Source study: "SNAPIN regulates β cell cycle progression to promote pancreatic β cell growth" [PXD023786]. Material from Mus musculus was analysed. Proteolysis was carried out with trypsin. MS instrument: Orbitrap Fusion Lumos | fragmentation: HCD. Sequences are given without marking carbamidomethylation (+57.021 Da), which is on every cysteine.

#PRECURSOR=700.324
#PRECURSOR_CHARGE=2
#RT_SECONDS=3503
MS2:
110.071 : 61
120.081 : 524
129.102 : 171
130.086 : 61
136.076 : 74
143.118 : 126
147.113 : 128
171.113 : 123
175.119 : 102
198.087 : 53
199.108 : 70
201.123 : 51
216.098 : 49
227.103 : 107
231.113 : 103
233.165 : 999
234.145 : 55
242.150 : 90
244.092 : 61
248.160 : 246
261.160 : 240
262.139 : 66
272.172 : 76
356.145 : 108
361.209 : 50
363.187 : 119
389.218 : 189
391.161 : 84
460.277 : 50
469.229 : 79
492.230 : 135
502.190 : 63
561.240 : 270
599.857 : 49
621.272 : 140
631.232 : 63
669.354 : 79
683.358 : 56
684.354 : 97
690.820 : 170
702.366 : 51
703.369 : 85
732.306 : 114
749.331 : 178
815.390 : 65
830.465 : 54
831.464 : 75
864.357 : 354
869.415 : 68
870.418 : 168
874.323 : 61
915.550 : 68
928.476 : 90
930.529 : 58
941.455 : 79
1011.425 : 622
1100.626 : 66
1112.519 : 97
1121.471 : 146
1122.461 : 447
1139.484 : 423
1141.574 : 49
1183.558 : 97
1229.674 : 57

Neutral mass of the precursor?
Take the m/z, subtract 1.00728, multiply what remains by 2, and you get 1398.633 Da.

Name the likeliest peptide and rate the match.
FIQFDQEEDTK, 99%

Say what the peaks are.
* 120.081 = immonium F
* 129.102 = y1-H2O
* 130.086 = y1-NH3
* 147.113 = y1
* 216.098 = int. DQ-CO
* 233.165 = a2
* 242.150 = int. IQ
* 244.092 = int. DQ
* 248.160 = y2
* 261.160 = b2
* 363.187 = y3
* 389.218 = b3
* 391.161 = int. QFD
* 492.230 = y4
* 561.240 = y9-H2O^2
* 621.272 = y5
* 732.306 = y6-NH3
* 749.331 = y6
* 864.357 = y7
* 1011.425 = y8
* 1121.471 = y9-H2O
* 1122.461 = y9-NH3
* 1139.484 = y9